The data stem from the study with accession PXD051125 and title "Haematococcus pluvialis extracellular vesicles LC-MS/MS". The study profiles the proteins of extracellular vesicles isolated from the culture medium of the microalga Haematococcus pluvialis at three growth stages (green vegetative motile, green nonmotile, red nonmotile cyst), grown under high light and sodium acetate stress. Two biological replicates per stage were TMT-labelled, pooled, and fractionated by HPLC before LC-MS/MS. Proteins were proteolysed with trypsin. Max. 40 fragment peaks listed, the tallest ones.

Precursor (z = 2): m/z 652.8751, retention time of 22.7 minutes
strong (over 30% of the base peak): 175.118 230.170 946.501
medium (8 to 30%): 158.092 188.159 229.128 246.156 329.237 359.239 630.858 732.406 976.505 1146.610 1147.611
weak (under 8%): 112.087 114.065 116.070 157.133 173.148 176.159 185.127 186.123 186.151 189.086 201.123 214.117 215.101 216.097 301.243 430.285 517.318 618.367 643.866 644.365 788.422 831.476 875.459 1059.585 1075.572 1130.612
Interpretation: [TMT6plex]-VTSTNVDIAR
Conf.: confident, 99%
Could also be: none found
Modified residues: a TMT 6/10/11-plex tag on the N-terminus; Monoisotopic mass: 1303.7299 Da; Error: +4.4 ppm; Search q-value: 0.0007; Observed mass: 1303.736 Da
Matched peaks: 175.118 [y1+] | 246.156 [y2+] | 359.239 [y3+] | 788.422 [y7+] | 875.459 [y8+] | 976.505 [y9+] | 329.237 [b1+] | 430.285 [b2+] | 517.318 [b3+] | 618.367 [b4+] | 732.406 [b5+] | 831.476 [b6+] | 946.501 [b7+] | 1059.585 [b8+] | 1130.612 [b9+] | 158.092 [y1-NH3+] | 229.128 [y2-NH3+] | 301.243 [a1+] | 643.866 [p-H2O++] | 644.365 [p-NH3++] | 157.133 [int. IA-CO] | 185.127 [int. IA] | 186.123 [int. NV-CO] | 189.086 [int. TS] | 214.117 [int. NV] | 215.101 [int. VD] | 216.097 [int. TN] | 112.087 [Imm-R-NH3] | 230.170 [cleaved tag]